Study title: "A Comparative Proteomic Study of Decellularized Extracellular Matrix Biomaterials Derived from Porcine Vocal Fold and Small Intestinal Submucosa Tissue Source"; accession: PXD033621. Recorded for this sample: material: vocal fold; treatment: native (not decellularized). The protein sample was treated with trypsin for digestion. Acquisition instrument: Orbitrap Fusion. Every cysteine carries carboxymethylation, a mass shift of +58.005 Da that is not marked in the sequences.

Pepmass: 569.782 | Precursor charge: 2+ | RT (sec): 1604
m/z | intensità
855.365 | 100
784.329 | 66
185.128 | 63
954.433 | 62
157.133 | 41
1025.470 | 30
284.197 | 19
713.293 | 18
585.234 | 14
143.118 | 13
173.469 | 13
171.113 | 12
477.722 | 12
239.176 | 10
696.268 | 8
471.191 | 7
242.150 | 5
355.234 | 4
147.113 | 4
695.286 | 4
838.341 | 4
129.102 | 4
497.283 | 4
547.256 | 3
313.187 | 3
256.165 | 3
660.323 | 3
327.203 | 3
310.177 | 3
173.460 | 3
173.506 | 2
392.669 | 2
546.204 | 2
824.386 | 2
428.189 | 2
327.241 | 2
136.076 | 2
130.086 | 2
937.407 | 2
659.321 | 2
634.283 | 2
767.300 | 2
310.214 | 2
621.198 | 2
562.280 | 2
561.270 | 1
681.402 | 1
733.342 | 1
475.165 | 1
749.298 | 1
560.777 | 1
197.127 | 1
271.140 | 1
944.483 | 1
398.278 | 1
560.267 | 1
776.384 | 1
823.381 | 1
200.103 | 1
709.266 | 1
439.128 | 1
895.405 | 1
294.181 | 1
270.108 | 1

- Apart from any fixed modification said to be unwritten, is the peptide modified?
  Nope.

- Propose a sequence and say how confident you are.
  IAVAAQNCYK, confident

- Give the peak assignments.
  855.365 y7, 784.329 y6, 185.128 b2, 954.433 y8, 157.133 a2, 1025.470 y9, 284.197 b3, 713.293 y5, 585.234 y4, 143.118 int(AV-CO), 171.113 int(AV), 477.722 y8++, 696.268 y5-NH3, 471.191 y3, 242.150 int(AVA), 355.234 b4, 147.113 y1, 838.341 y7-NH3, 129.102 y1-H2O, 313.187 int(AVAA), 310.177 y2, 392.669 y6++, 428.189 y7++, 327.241 a4, 136.076 immonium Y, 130.086 y1-NH3, 937.407 y8-NH3, 767.300 y6-NH3, 561.270 parent-NH3++, 560.777 parent-H2O++, 271.140 int(AAQ), 200.103 int(AQ), 439.128 int(NCY)

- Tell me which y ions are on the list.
  y1, y2, y3, y4, y5, y6, y7, y8 and y9.

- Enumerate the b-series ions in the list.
  b2, b3 and b4.